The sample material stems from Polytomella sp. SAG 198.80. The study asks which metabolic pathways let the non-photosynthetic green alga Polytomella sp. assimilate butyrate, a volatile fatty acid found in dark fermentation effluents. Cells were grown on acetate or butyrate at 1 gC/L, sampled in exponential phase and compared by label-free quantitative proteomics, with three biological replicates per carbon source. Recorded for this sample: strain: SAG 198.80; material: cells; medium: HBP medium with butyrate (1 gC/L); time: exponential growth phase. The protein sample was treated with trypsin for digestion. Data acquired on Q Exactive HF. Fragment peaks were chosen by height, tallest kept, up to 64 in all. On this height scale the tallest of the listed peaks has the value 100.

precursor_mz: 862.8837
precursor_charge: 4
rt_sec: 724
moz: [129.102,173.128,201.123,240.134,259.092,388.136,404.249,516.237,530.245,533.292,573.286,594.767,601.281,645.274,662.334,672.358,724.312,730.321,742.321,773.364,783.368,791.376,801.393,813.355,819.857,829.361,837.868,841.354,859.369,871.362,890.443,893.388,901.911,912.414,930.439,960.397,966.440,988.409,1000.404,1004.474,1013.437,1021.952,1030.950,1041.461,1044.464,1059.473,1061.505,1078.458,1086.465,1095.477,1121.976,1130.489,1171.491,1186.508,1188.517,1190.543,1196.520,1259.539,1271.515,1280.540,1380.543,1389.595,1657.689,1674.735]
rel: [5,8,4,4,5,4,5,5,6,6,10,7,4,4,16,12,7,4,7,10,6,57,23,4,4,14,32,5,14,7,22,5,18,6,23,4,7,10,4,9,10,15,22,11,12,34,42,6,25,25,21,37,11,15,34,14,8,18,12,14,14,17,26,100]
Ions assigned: 404.25 (y3) | 533.29 (y4) | 662.33 (y5) | 791.38 (y6) | 890.44 (y7) | 1004.47 (y8) | 1061.51 (y9) | 1190.54 (y10) | 1674.74 (y14) | 837.87 (y14^2) | 901.91 (y15^2) | 966.44 (y16^2) | 1030.95 (y17^2) | 1095.48 (y18^2) | 201.12 (b2) | 573.29 (b5) | 672.36 (b6) | 801.39 (b7) | 930.44 (b8) | 1059.47 (b9) | 530.25 (b9^2) | 1188.52 (b10) | 594.77 (b10^2) | 1259.54 (b11) | 129.10 (y1-H2O) | 773.36 (y6-H2O) | 1044.46 (y9-NH3) | 1657.69 (y14-NH3) | 829.36 (y14-NH3^2) | 893.39 (y15-NH3^2) | 1021.95 (y17-H2O^2) | 1086.47 (y18-H2O^2) | 1121.98 (y19-H2O^2) | 1186.51 (y20-H2O^2) | 912.41 (b8-H2O) | 1041.46 (b9-H2O) | 1171.49 (b10-NH3) | 1271.52 (b22-NH3^2) | 173.13 (a2) | 259.09 (internal EE) | 388.14 (internal EEE)
Leading candidate: TVDKEVEEEEAEEEKPEEEEGNVEEEKEK
Confidence in the match: confident, 99%
Also possible: -
PTMs: none
Chemical formula: C141H222N34O66
Monoisotopic mass: 3447.5060 Da
Bond coverage: 20 of 28
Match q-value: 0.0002
Protein: Histidine kinase/HSP90-like ATPase domain-containing protein (PPAR00522_LOCUS4329, A0A7S0YC02)
Position in protein: 213-241
Neutral mass: 3447.506 Da
Stretches of unproven order: T1-V2, D3-E5, P16-E19, K27-K29